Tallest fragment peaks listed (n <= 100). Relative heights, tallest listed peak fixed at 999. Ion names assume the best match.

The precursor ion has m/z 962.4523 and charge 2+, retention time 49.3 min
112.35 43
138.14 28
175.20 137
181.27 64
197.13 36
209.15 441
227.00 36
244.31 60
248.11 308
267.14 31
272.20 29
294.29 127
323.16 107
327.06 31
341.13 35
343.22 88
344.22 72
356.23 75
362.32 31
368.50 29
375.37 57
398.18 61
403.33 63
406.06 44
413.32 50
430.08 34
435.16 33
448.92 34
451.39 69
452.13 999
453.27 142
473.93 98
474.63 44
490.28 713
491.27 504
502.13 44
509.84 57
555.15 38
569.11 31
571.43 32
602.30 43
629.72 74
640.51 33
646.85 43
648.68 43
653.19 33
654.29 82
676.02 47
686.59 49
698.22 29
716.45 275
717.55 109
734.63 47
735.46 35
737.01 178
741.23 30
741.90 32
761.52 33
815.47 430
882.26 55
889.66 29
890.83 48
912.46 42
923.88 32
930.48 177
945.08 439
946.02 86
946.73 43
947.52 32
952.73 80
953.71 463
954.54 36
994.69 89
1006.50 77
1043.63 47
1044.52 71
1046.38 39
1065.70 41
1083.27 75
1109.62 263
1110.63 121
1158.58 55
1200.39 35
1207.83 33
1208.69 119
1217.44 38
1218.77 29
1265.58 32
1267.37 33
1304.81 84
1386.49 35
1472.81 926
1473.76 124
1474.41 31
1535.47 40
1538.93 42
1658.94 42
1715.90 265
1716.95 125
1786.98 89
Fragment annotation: y1 175.20, y8 716.45, y9 815.47, y10 930.48, y11 1043.63, y15 1472.81, y15++ 737.01, y17 1658.94, y18 1715.90, y19 1786.98, b2 209.15, b4 323.16, b5 452.13, b10 994.69, b11 1109.62, b12 1208.69, b13 1265.58, y2-H2O 272.20, y10-H2O 912.46, b3-H2O 248.11, a2 181.27, y13 or b14-H2O 1304.81, p-H2O++ 953.71, b5 13C 453.27, y8 13C 717.55, b11 13C 1110.63, y15 13C 1473.76, y18 13C 1716.95
Putative peptide: HAGGEPANFLDVGGGASPDR - 99%
Mods: none
Chemical formula: C81H122N26O29
Precursor error: +1.5 ppm
Explained intensity: 56%
Bonds covered: 11 of 19
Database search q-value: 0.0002
Protein match: Succinate--CoA ligase [ADP-forming] subunit beta (mtkA, A0A1S1P402)
Taxon: Methylorubrum extorquens
Neutral mass: 1922.890 Da
Order taken from the database: P6-F9, G14-D19

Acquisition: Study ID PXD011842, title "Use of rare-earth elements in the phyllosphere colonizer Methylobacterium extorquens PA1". Sample source (organism): Methylorubrum extorquens PA1. The sample was digested using trypsin. The peptide ions were fragmented by HCD; the mass spectrometer was Orbitrap Fusion. MS2 resolution: low (0.5 m/z tolerance).